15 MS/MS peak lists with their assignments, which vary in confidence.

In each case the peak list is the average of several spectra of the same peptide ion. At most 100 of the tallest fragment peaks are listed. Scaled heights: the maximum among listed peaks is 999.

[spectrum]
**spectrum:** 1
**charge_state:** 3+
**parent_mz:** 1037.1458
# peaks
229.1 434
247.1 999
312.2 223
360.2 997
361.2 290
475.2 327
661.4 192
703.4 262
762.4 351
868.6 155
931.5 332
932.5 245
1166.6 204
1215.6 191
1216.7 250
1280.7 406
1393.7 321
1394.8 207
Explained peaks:
mz,ion
247.1,b2
360.2,b3
229.1,b2-18
1280.7,y11
762.4,y6
1393.7,y12
361.2,b3+i
932.5,y8
1394.8,y12+i
1166.6,y10
661.4,y5
Possible sequences: {"MDIIDLEDETIDAEILNSM(ox)AVTN(deam)DHFK": "90%"}
Modifications: oxidation on M19 and deamidation on N23
Calculated monoisotopic mass: 3108.4155 Da
Intensity explained: 73%
Cleavages seen: 8 of 26

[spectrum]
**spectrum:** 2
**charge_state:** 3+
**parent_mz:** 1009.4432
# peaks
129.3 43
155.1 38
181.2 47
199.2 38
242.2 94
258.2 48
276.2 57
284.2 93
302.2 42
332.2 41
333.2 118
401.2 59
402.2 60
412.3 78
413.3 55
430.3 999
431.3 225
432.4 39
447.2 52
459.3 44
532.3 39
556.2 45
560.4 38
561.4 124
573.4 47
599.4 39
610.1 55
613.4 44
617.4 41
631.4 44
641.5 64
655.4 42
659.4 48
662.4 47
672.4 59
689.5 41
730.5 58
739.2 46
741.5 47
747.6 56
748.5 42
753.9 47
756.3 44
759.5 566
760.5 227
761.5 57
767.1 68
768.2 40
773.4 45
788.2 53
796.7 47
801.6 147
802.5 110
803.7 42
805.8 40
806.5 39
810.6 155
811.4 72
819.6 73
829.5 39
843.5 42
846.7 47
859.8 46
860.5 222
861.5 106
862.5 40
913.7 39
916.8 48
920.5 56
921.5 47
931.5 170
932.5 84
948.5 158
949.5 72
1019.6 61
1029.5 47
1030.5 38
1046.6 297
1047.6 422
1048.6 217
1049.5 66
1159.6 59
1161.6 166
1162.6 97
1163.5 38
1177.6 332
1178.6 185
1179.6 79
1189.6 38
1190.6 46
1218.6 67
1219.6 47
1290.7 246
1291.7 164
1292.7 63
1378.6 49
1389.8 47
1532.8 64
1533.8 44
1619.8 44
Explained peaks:
mz,ion
430.3,y4
759.5,y7
1047.6,b8
1177.6,y11
1046.6,y10
1290.7,y12
760.5,y7+i
431.3,y4+i
860.5,y8
1178.6,y11+i
931.5,y9
1161.6,b9
1291.7,y12+i
948.5,b7
810.6,b14-18^2
801.6,b6
561.4,y5
333.2,y3
861.5,y8+i
1162.6,b9+i
242.2,b2
932.5,y9+i
412.3,y4-18
819.6,b14^2
949.5,b7+i
1218.6,b10
641.5,b5
1019.6,a8
1159.6,y11-18
276.2,y2
920.5,a7
1378.6,b11
258.2,y2-18
662.4,y6
741.5,y7-18
1219.6,b10+i
1389.8,y13
843.5,y8-17
Possible sequences: {"LQFHDC(cam)FVNGC(cam)DGSVLMDATPTMPGEK": "99%"}
Modifications: carbamidomethylation on C6 and carbamidomethylation on C11
Calculated monoisotopic mass: 3025.3078 Da
Intensity explained: 66%
Cleavages seen: 20 of 26

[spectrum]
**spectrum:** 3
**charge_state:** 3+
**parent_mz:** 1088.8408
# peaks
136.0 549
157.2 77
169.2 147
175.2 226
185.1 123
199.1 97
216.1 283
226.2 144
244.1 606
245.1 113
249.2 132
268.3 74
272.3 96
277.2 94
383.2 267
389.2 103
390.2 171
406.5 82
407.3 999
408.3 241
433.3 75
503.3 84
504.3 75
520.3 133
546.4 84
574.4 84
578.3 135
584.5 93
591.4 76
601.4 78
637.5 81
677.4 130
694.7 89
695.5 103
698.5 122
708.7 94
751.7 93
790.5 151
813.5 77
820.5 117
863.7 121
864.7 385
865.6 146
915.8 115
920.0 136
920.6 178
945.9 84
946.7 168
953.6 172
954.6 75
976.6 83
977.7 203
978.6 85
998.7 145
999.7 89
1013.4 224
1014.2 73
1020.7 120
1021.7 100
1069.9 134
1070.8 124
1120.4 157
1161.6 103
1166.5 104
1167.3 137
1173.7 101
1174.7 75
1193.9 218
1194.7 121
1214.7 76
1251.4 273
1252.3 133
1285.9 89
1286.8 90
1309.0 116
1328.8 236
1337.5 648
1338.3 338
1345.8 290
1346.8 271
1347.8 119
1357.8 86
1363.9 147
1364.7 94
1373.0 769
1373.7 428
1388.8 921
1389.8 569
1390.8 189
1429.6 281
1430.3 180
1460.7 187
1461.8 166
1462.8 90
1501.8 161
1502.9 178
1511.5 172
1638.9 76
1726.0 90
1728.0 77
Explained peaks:
mz,ion
407.3,b3
1373.0,y25^2
1337.5,y24^2
244.1,b2
136.0,imm(Y)
216.1,a2
408.3,b3+i
175.2,y1
920.6,y16^2
1502.9,y13
953.6,y8
1511.5,y27^2
390.2,b3-17
790.5,y7
226.2,b2-18
578.3,y5
520.3,b4
677.4,y6
863.7,b23^3 or y15^2
820.5,y14^2
389.2,b3-18
695.5,y12^2
1285.9,b23-18^2
574.4,b5-17
503.3,b4-17
157.2,y1-18
813.5,b15^2
591.4,b5
954.6,y8+i
Possible sequences: {"NEYLAGDDFTLADLSHLPN(deam)SHYIVNSSDR": "99%"}
Modifications: deamidation on N19
Calculated monoisotopic mass: 3263.5007 Da
Intensity explained: 38%
Cleavages seen: 13 of 28

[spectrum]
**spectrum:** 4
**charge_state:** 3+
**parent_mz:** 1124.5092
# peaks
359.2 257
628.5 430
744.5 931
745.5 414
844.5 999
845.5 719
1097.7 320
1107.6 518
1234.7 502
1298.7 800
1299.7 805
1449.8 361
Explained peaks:
mz,ion
844.5,y7
1299.7,y11+i
1298.7,y11
1449.8,b13
Possible sequences: {"LGSPLSWDHITNQIGM(ox)FC(cam)YSGM(ox)TPEQVDR": "55%"}

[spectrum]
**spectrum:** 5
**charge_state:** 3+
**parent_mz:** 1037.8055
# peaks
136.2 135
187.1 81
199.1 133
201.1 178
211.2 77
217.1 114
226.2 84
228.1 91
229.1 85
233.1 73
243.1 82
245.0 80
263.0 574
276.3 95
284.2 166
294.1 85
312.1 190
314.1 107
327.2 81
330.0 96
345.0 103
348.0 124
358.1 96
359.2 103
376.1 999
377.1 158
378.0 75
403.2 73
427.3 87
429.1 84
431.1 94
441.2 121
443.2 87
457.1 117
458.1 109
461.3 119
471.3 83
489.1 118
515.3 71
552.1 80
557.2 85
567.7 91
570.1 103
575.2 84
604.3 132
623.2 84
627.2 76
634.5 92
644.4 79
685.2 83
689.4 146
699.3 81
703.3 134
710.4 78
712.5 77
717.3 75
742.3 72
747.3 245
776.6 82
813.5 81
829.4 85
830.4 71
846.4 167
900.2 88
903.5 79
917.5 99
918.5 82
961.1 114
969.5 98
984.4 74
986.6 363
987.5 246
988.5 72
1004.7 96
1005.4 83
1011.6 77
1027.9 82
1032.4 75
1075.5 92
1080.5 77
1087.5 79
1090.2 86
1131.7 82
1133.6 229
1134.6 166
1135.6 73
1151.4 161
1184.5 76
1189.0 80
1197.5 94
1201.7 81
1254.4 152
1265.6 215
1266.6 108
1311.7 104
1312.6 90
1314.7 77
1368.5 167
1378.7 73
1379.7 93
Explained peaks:
mz,ion
376.1,b3
263.0,b2
747.3,y6
1133.6,y20^2 or b20^2
846.4,y7
1368.5,y24^2
1151.4,y10
377.1,b3+i
604.3,b5
348.0,a3
489.1,b4
961.1,y17^2
917.5,y8
358.1,b3-18
431.1,y3
1379.7,y12
294.1,y2
699.3,b6-18
245.0,b2-18
710.4,b12^2
1011.6,y18^2
717.3,b6
Possible sequences: {"M(ox)DIIDLEDETIDAEILN(deam)SM(ox)AVSNDHFK": "98%"}
Modifications: oxidation on M1, deamidation on N17 and oxidation on M19
Calculated monoisotopic mass: 3110.3948 Da
Intensity explained: 34%
Cleavages seen: 15 of 26

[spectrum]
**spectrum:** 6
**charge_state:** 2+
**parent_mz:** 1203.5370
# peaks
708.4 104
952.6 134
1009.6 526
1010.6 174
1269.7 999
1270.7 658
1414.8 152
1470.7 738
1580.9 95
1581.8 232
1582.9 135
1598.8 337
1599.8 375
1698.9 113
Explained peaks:
mz,ion
1269.7,y13
1470.7,y16
1270.7,y13+i
1009.6,y11
1599.8,y17
1581.8,y17-18
1010.6,y11+i
1582.9,y17-18+i
952.6,y10
1698.9,y18
708.4,b6
Possible sequences: {"LFGM(ox)DQVQ(deam)GGSPYGAGTFAADGSR": "75%", "LFGM(ox)DQ(deam)VQGGSPYGAGTFAADGSR": "15%"}
The doubt is over which residue is modified.

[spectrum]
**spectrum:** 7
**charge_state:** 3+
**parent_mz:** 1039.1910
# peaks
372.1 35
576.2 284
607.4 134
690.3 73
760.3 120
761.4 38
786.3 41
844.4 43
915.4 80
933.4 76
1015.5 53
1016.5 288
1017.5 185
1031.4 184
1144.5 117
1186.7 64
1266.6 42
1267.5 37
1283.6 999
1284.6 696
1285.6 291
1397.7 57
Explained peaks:
mz,ion
1283.6,y13
1284.6,y13+i
1016.5,y10
576.2,y5
1017.5,y10+i
1031.4,b10
607.4,b12-18^2
760.3,b7 or y7
1144.5,b11
915.4,b9-17
1186.7,y12
844.4,b8-17
1266.6,y13-17
1267.5,y13-17+i
Possible sequences: {"LNM(ox)AENATAVLSVEEMLPAVAQGAIGIAC(cam)R": "50%", "LNMAENATAVLSVEEM(ox)LPAVAQGAIGIAC(cam)R": "5%"}
The doubt is over which residue is modified.

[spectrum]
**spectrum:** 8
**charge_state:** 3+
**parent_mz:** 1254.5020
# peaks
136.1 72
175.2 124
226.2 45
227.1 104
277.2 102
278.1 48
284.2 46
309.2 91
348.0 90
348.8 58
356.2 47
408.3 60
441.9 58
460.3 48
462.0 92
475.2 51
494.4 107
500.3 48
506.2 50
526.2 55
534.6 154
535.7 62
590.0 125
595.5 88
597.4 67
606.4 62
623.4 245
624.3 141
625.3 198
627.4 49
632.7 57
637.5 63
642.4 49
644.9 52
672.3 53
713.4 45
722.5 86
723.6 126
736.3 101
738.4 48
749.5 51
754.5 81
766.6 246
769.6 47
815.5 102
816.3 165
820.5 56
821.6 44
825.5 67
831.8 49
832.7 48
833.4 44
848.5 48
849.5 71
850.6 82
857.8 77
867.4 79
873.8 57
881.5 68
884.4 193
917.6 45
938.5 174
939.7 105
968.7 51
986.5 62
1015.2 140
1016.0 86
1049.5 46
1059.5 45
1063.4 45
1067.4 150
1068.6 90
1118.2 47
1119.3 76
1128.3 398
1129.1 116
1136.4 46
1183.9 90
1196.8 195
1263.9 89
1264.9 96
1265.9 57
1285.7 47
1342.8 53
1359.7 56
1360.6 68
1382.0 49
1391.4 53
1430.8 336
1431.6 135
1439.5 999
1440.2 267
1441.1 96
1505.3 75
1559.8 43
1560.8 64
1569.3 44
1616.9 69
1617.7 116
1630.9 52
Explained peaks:
mz,ion
1439.5,y25^2
1128.3,y19^2
1430.8,y11
766.6,y5
625.3,b5
1196.8,y9
884.4,b7
938.5,y7
534.6,y8^2
1067.4,y8
1015.2,y17^2
1431.6,y11+i
175.2,y1
939.7,y7+i
277.2,b2
736.3,b6-17
1068.6,y8+i
348.0,b3
754.5,b13^2
1505.3,y26^2
136.1,imm(Y)
1616.9,y13
881.5,y6
1360.6,b12-18
986.5,y16^2
1359.7,y10
1391.4,y24^2
749.5,y5-17
475.2,y3
1285.7,y22^2
1049.5,y8-18
1569.3,y27^2
1559.8,y12
Possible sequences: {"M(ox)EANYQMPPNN(deam)AEPEGPEEGEAYEEGDYQYHR": "60%", "M(ox)EANYQMPPN(deam)NAEPEGPEEGEAYEEGDYQYHR": "35%"}
The doubt is over which residue is modified.

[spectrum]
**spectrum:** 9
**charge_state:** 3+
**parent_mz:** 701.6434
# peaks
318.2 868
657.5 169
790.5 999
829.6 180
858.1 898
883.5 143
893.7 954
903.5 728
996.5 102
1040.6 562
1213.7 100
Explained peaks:
mz,ion
790.5,y7
893.7,y18^2
858.1,y17^2
318.2,b3
903.5,y8
1040.6,y9
829.6,y16^2
657.5,b14^2
Possible sequences: {"M(ox)GLAGDGSADTAHLSNNENGR": "90%"}
Modifications: oxidation on M1
Calculated monoisotopic mass: 2101.9083 Da
Intensity explained: 94%
Cleavages seen: 6 of 20

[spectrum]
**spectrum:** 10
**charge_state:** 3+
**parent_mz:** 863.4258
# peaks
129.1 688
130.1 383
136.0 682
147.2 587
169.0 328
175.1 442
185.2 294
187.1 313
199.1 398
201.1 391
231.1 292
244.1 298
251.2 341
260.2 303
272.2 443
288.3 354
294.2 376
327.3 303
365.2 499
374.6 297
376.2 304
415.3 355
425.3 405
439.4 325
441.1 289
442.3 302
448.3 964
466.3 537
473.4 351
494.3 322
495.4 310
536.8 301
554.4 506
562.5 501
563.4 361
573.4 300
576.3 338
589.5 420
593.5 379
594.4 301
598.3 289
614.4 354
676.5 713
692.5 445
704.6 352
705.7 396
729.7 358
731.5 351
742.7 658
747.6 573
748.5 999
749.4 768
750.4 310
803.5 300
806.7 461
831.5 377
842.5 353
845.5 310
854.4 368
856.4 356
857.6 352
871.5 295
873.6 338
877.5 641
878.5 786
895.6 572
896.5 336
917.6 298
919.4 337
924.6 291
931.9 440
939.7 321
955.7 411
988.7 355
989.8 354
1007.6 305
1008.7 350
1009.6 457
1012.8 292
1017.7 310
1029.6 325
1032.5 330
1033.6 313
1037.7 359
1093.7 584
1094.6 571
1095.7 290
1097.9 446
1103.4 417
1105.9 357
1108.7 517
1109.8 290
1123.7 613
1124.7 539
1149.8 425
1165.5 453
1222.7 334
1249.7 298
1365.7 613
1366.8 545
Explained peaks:
mz,ion
748.5,b8
448.3,b9^2 or b5-18
878.5,y8
1123.7,b11
147.2,y1
895.6,b9
1094.6,y10
1124.7,b11+i
466.3,b5
562.5,b11^2
365.2,y3 or b4
1165.5,y11
692.5,y6
593.5,y5
294.2,y2
1008.7,b10
251.2,b2
896.5,b9+i
1222.7,b12
494.3,y4
1007.6,y9
374.6,b8^2
Possible sequences: {"LHGGTPANFLDVGGSASEGQ(deam)VVEAFK": "95%"}
Modifications: deamidation on Q20
Calculated monoisotopic mass: 2587.2554 Da
Intensity explained: 27%
Cleavages seen: 16 of 25

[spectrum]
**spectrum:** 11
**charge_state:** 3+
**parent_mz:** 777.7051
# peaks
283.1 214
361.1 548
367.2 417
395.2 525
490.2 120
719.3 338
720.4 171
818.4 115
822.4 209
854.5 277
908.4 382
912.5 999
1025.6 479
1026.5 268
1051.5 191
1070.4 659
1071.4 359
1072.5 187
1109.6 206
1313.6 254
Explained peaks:
mz,ion
912.5,y15^2
1070.4,y9
361.1,y2
395.2,b4
1025.6,y17^2
367.2,a4
1071.4,y9+i
719.3,y6
1109.6,y19^2
720.4,y6+i
490.2,y3
Possible sequences: {"LPAILVC(cam)ENNHYGMGTAEWR": "90%"}
Modifications: carbamidomethylation on C7
Calculated monoisotopic mass: 2330.0936 Da
Intensity explained: 70%
Cleavages seen: 8 of 19

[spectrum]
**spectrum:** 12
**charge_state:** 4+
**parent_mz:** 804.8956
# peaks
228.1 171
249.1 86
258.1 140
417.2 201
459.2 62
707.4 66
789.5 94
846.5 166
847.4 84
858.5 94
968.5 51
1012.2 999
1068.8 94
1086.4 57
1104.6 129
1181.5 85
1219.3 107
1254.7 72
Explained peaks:
mz,ion
1012.2,y17^2
417.2,y4
228.1,y2-18
846.5,y14^2
258.1,b3-18
1219.3,y22^2
858.5,y8
1181.5,y10
Possible sequences: {"MGSYLGVAAASAN(deam)PPHFIHLC(cam)YKPTDGNVK": "90%"}
Modifications: deamidation on N13 and carbamidomethylation on C21
Calculated monoisotopic mass: 3215.5532 Da
Intensity explained: 71%
Cleavages seen: 6 of 29

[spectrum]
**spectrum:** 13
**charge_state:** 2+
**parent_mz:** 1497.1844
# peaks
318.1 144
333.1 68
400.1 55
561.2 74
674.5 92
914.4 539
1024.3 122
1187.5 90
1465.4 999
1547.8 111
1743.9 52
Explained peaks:
mz,ion
318.1,b3
1547.8,y16
674.5,y6
1187.5,b10
561.2,y5
Possible sequences: {"M(ox)VALFDHEEVGSDSAQGAGSPAM(ox)LDALSR": "60%"}

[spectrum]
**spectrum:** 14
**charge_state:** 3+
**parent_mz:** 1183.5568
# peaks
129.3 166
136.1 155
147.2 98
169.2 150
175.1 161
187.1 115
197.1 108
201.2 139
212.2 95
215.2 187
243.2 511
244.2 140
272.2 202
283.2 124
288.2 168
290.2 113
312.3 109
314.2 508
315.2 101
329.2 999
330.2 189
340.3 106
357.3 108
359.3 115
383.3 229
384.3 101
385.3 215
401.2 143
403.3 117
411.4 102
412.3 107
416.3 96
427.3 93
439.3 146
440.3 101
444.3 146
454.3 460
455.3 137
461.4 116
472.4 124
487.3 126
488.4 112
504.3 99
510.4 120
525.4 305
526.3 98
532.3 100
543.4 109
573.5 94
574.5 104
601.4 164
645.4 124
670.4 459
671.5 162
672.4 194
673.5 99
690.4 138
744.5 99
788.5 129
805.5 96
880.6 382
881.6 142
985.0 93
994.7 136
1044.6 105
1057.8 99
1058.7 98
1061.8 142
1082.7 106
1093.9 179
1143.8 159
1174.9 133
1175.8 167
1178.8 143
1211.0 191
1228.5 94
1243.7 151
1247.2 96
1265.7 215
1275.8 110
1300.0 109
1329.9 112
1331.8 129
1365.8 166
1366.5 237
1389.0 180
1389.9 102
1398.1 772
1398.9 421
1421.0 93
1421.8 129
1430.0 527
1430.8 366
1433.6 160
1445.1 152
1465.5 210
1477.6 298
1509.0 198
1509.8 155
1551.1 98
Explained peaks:
mz,ion
329.2,y3
1430.0,y26^2
243.2,b2
314.2,b3
670.4,y6
880.6,y8
385.3,b4
272.2,y2
672.4,b7-18
1211.0,y22^2
215.2,a2
1175.8,y21^2
671.5,y6+i
175.1,y1
136.1,imm(Y)
444.3,y4
881.6,y8+i
690.4,b7
1275.8,y23^2
1082.7,y10
1044.6,b20-18^2
532.3,b5
504.3,a5
673.5,b7-18+i
985.0,y18^2 or b19^2
Possible sequences: {"LEAAFSAPVLEAYAM(ox)TEASHLM(ox)TSN(deam)PLPEDGPR": "99%"}
Modifications: oxidation on M15, oxidation on M22 and deamidation on N25
Calculated monoisotopic mass: 3547.6487 Da
Intensity explained: 35%
Cleavages seen: 15 of 32

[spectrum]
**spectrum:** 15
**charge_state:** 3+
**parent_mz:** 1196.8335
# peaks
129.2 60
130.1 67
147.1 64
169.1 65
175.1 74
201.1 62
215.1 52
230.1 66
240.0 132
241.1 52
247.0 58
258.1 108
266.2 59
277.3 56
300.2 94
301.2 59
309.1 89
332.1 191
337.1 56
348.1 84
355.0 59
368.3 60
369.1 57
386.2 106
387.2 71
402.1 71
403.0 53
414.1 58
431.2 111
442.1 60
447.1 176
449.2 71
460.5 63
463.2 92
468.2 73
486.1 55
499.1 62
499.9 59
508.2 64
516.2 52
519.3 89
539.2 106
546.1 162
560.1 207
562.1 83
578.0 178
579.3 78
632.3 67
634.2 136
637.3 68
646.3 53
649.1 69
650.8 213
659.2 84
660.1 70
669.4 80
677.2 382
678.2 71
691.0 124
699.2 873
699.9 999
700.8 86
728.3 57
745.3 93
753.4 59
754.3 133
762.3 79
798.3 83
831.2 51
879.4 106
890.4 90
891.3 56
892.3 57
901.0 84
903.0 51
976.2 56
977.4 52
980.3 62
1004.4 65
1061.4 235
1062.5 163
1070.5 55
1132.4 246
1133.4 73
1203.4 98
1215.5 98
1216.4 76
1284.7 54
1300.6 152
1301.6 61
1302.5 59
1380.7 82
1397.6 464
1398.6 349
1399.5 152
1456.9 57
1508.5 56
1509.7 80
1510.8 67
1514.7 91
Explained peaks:
mz,ion
699.2,y14^2
1397.6,y14
677.2,b6
1398.6,y14+i
1132.4,y11
1061.4,y10
650.8,y13^2
560.1,b5-18
578.0,b5
1062.5,y10+i
1300.6,y13
634.2,y5
431.2,b8^2
258.1,y2-18
1203.4,y12
1215.5,b12
745.3,y6-17
463.2,b4
890.4,y8
519.3,y4
348.1,b3
659.2,b6-18
1380.7,y14-17
1509.7,y15-17
762.3,y6
1216.4,b12+i
1133.4,y11+i
678.2,b6+i
1510.8,y15-17+i
1004.4,y9
147.1,y1
1301.6,y13+i
247.0,b2
1456.9,y29^2
892.3,y17^2
976.2,b9
891.3,y8+i
Possible sequences: {"MDTDDVPSDPAAGSDVTMQEQ(deam)PPAAGNGAQDNEEK": "55%", "MDTDDVPSDPAAGSDVTMQ(deam)EQPPAAGNGAQDNEEK": "45%"}
The doubt is over which residue is modified.

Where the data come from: The sample was sourced from Zea mays. Peptides were fragmented with HCD. Fragment masses are of low resolution, good to about 0.5 m/z.